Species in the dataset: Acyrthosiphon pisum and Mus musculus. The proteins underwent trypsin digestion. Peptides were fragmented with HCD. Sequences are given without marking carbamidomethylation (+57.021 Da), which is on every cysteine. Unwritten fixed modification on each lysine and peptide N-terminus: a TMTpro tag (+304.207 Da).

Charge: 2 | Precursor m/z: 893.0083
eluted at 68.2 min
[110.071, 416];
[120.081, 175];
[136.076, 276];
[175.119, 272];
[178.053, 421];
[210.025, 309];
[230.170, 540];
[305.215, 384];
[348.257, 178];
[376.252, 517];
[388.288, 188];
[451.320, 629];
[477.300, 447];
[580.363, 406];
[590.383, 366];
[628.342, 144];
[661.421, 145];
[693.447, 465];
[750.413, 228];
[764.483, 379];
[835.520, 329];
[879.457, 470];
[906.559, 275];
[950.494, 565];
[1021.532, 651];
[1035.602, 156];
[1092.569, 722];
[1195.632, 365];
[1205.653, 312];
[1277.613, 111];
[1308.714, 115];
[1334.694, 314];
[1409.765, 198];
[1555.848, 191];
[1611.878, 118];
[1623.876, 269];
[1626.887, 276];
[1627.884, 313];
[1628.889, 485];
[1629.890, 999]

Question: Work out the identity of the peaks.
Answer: 451.320 y1 | 580.363 y2 | 693.447 y3 | 764.483 y4 | 835.520 y5 | 906.559 y6 | 1035.602 y7 | 1195.632 y8 | 1308.714 y9 | 1409.765 y10 | 376.252 b1 | 477.300 b2 | 590.383 b3 | 750.413 b4 | 879.457 b5 | 950.494 b6 | 1021.532 b7 | 1092.569 b8 | 1205.653 b9 | 1334.694 b10 | 348.257 a1 | 305.215 cleaved tag

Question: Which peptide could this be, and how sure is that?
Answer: {"ATICEAAALEK": "99%"}